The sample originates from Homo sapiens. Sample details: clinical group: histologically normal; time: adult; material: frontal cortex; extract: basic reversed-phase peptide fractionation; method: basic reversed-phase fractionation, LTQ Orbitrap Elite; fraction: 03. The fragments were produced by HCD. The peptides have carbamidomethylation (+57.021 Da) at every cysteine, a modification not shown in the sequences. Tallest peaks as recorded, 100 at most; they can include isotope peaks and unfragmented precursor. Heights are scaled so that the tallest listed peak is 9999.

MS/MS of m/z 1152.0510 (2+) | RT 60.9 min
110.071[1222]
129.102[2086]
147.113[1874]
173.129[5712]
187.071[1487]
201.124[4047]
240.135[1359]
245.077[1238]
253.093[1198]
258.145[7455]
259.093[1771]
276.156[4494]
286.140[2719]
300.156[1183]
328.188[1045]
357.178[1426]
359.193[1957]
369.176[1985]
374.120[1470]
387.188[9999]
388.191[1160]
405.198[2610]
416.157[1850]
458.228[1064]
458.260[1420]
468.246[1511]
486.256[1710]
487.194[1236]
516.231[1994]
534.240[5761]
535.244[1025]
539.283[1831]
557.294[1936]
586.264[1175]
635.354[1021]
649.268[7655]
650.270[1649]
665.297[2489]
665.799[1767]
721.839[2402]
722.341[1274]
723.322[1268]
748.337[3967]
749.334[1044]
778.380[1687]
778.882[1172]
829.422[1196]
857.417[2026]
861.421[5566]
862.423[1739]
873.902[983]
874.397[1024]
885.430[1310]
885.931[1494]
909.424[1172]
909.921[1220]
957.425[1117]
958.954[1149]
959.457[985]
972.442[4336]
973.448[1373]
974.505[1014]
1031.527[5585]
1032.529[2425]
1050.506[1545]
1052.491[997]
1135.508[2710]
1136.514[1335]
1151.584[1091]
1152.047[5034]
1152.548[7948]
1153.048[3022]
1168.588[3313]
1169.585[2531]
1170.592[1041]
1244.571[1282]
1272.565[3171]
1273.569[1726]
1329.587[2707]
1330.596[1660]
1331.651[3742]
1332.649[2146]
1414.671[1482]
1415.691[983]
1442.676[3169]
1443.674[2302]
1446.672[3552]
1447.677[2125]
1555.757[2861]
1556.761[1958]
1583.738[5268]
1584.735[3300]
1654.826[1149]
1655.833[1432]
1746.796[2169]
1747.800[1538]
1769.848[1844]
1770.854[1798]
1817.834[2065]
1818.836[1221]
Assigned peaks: 147.113 [y1 +K] | 276.156 [y2 +E] | 405.198 [y3 +E] | 534.240 [y4 +E] | 649.268 [y5 +D] | 748.337 [y6 +V] | 861.421 [y7 +L] | 974.505 [y8 +I] | 1031.527 [y9 +G] | 1168.588 [y10 +H] | 1331.651 [y11 +Y] | 1446.672 [y12 +D] | 1583.738 [y13 +H] | 1746.796 [y14 +Y] | 873.902 [y14^2] | 1817.834 [y15 +A] | 909.424 [y15^2] | 958.954 [y16^2 +V] | 201.124 [b2 +SL] | 258.145 [b3 +G] | 387.188 [b4 +E] | 486.256 [b5 +V] | 557.294 [b6 +A] | 857.417 [b8 +YH] | 972.442 [b9 +D] | 1135.508 [b10 +Y] | 1272.565 [b11 +H] | 1329.587 [b12 +G] | 665.297 [b12^2] | 1442.676 [b13 +I] | 721.839 [b13^2] | 1555.757 [b14 +L] | 778.380 [b14^2] | 1654.826 [b15 +V] | 1769.848 [b16 +D] | 885.430 [b16^2] | 129.102 [y1-H2O] | 516.231 [y4-H2O] | 240.135 [b3-H2O] | 369.176 [b4-H2O] | 468.246 [b5-H2O] | 539.283 [b6-H2O] | 173.129 [a2] | 359.193 [a4] | 458.260 [a5] | 829.422 [a8] | 1244.571 [a11] | 1414.671 [a13] | 1152.047 [p^2] | 187.071 [int(GE)] | 245.077 [int(DE)] | 253.093 [int(HD)] | 259.093 [int(EE)] | 286.140 [int(GEV)] | 300.156 [int(LGE)] | 328.188 [int(LVD)] | 357.178 [int(GEVA)] | 374.120 [int(DEE)] | 416.157 [int(YHD)] | 487.194 [int(AYHD)] | 110.071 [imm(H)] | 388.191 [b4 isotope] | 535.244 [y4 isotope] | 650.270 [y5 isotope] | 665.799 [b12^2 isotope] | 722.341 [b13^2 isotope] | 749.334 [y6 isotope] | 778.882 [b14^2 isotope] | 862.423 [y7 isotope] | 874.397 [y14^2 isotope] | 885.931 [b16^2 isotope] | 909.921 [y15^2 isotope] | 959.457 [y16^2 isotope] | 973.448 [b9 isotope] | 1032.529 [y9 isotope] | 1136.514 [b10 isotope] | 1152.548 [p^2 isotope] | 1153.048 [p^2 2nd isotope] | 1169.585 [y10 isotope] | 1170.592 [y10 2nd isotope] | 1273.569 [b11 isotope] | 1330.596 [b12 isotope] | 1332.649 [y11 isotope] | 1443.674 [b13 isotope] | 1447.677 [y12 isotope] | 1556.761 [b14 isotope] | 1584.735 [y13 isotope] | 1655.833 [b15 isotope] | 1747.800 [y14 isotope] | 1770.854 [b16 isotope] | 1818.836 [y15 isotope]
Candidates: {"SLGEVAYHDYHGILVDEEEK": "99%"}
Modified residues: none | Calculated monoisotopic mass: 2302.0754 Da | Intensity explained: 96% | Bond coverage: 18 of 19